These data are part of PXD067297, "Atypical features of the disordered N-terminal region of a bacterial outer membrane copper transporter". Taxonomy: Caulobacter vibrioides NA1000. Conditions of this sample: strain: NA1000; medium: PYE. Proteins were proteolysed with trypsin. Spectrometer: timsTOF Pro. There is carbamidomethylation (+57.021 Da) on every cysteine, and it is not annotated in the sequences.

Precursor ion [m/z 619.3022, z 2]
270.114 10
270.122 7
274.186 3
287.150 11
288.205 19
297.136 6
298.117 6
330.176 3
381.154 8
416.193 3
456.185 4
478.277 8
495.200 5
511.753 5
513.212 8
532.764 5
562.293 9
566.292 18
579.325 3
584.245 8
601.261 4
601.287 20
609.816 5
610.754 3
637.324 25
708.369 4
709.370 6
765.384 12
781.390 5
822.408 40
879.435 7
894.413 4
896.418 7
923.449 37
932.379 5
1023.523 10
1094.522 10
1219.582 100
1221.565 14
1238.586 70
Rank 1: QWTGGAAYDLR - 0.99
Modified residues: none
Theoretical neutral mass: 1236.5887 Da
Cleavages seen: 7 of 10
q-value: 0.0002
From protein: TonB-dependent receptor (CCNA_00700, A0A0H3C632)
Taxon: Caulobacter vibrioides
Precursor neutral mass: 1236.590 Da
Ion assignments: 288.205 (y2), 566.292 (y4), 637.324 (y5), 708.369 (y6), 765.384 (y7), 822.408 (y8), 923.449 (y9), 416.193 (b3), 297.136 (b2-H2O), 298.117 (b2-NH3), 456.185 (b4-NH3), 513.212 (b5-NH3), 584.245 (b6-NH3), 932.379 (b9-H2O), 287.150 (a2)